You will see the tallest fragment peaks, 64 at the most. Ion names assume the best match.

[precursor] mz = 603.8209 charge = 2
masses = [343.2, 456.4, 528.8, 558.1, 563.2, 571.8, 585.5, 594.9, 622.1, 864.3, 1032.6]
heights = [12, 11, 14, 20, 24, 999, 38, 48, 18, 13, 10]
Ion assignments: nothing assigned
Putative peptide: unknown
Measured neutral mass: 1205.627 Da

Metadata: In terms of species, the sample is from Saccharomyces cerevisiae. Experimental condition: run type: fraction series; method: TMT 2-plex, multinotch SPS-MS3, Orbitrap Fusion; fraction: fraction 15. Low-resolution MS/MS; allow 0.5 m/z on fragment masses.